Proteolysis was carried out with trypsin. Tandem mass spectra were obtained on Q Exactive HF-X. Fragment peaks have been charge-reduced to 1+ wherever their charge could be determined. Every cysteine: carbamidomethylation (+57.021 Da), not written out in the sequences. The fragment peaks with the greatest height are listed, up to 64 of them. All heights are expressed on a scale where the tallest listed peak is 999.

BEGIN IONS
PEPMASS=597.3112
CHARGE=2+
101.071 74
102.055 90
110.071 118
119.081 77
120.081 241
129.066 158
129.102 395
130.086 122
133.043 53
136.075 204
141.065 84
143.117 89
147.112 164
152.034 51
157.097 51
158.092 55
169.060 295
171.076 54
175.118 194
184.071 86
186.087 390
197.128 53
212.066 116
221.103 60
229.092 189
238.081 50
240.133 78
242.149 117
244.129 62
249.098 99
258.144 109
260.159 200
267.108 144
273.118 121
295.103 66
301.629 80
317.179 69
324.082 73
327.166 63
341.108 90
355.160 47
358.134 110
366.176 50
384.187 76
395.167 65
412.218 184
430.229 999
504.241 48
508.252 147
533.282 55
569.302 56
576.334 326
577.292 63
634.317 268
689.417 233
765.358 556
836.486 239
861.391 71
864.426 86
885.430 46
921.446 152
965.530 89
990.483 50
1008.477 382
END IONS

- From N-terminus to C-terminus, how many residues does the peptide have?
  Length: 11 residues.

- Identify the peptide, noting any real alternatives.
  NNEFLGTATVK (99%)

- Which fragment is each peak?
  imm E 102.06
imm F 120.08
y1-H2O 129.10
y1-NH3 130.09
y1 147.11
b2-NH3 212.07
b2 229.09
y5 2+ 260.16
b3-NH3 341.11
b3 358.13
internal-NEFL 504.24
y6 576.33
y7 689.42
y8 836.49
y9 965.53